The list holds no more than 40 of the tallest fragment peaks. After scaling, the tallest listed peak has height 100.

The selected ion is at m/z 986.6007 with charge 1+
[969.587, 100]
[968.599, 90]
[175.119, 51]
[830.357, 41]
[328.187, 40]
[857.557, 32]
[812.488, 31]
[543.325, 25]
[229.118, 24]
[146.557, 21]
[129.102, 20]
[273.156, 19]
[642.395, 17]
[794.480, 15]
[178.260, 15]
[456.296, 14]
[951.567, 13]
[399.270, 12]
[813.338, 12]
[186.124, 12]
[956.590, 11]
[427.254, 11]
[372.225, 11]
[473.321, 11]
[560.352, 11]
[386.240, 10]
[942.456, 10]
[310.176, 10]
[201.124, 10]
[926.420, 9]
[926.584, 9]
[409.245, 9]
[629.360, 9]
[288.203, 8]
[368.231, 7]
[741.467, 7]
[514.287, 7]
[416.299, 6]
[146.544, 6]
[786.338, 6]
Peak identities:
175.119 y1+ +R
288.203 y2+ +L
416.299 y3+ +K
473.321 y4+ +G
560.352 y5+ +S
857.557 y8+ +VVV
229.118 b2+ +EV
328.187 b3+ +V
427.254 b4+ +V
514.287 b5+ +S
812.488 b8+ +GKL
456.296 y4-NH3+
543.325 y5-NH3+
642.395 y6-NH3+
741.467 y7-NH3+
409.245 b4-H2O+
794.480 b8-H2O+
201.124 a2+
186.124 GK internal
273.156 SGK internal
372.225 VSGK internal
386.240 SGKL internal
Possible sequences: {"EVVVSGKLR": "99%"}
PTMs: none
Chemical formula: C43H79N13O13
Precursor error: +1.4 ppm
Matched intensity: 49%
Cleavages seen: 8 of 8
Protein's organism: Homo sapiens
Neutral mass: 985.593 Da

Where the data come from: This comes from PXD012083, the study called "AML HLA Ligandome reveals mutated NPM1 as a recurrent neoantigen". The sample was prepared from Homo sapiens. Sample details: clinical group: acute myeloid leukemia; extract: HLA-bound peptides (immunoprecipitation). The samples were not digested with a protease. The fragments were produced by HCD.